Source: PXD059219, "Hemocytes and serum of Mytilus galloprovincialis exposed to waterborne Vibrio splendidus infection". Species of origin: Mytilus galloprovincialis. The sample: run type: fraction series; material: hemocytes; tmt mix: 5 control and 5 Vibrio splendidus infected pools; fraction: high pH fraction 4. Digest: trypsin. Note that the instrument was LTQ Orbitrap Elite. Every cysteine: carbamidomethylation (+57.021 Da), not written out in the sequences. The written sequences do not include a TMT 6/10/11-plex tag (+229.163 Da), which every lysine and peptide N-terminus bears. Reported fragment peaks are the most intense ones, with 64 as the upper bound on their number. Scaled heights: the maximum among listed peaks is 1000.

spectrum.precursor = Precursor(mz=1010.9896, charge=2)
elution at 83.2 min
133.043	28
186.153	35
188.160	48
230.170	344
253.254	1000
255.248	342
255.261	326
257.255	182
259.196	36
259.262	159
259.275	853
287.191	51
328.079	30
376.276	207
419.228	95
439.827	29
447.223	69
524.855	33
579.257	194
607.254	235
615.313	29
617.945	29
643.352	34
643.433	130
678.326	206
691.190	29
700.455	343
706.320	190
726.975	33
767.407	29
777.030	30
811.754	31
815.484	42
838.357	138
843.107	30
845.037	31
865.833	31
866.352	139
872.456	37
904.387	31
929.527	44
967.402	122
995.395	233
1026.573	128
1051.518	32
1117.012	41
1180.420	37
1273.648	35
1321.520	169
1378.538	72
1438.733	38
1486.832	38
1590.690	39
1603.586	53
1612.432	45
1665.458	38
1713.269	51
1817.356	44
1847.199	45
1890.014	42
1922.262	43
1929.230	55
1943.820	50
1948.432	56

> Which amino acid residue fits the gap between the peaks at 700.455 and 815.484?
The observed gap, 115.029, agrees with the residue mass of aspartate (D), 115.027.

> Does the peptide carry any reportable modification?
The answer is no.

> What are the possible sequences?
GCCVCEPNDGPGIK
Certainty: confident, 99%
Close rivals: n/a

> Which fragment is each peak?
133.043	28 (immonium C(cam))
186.153	35 (none)
188.160	48 (none)
230.170	344 (tag ion)
253.254	1000 (none)
255.248	342 (none)
255.261	326 (none)
257.255	182 (none)
259.196	36 (a1)
259.262	159 (none)
259.275	853 (none)
287.191	51 (b1)
328.079	30 (none)
376.276	207 (y1)
419.228	95 (a2)
439.827	29 (none)
447.223	69 (b2)
524.855	33 (none)
579.257	194 (a3)
607.254	235 (b3)
615.313	29 (none)
617.945	29 (none)
643.352	34 (none)
643.433	130 (y4)
678.326	206 (a4)
691.190	29 (none)
700.455	343 (y5)
706.320	190 (b4)
726.975	33 (none)
767.407	29 (none)
777.030	30 (none)
811.754	31 (none)
815.484	42 (y6)
838.357	138 (a5)
843.107	30 (none)
845.037	31 (none)
865.833	31 (none)
866.352	139 (b5)
872.456	37 (none)
904.387	31 (none)
929.527	44 (y7)
967.402	122 (a6)
995.395	233 (b6)
1026.573	128 (y8)
1051.518	32 (none)
1117.012	41 (none)
1180.420	37 (none)
1273.648	35 (none)
1321.520	169 (b9)
1378.538	72 (b10)
1438.733	38 (none)
1486.832	38 (none)
1590.690	39 (none)
1603.586	53 (none)
1612.432	45 (none)
1665.458	38 (none)
1713.269	51 (none)
1817.356	44 (none)
1847.199	45 (none)
1890.014	42 (none)
1922.262	43 (none)
1929.230	55 (none)
1943.820	50 (none)
1948.432	56 (none)

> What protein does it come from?
Uncharacterized protein (MGAL_10B046480, A0A8B6CMS1), residues 234 to 247 (shared; other genes: 3).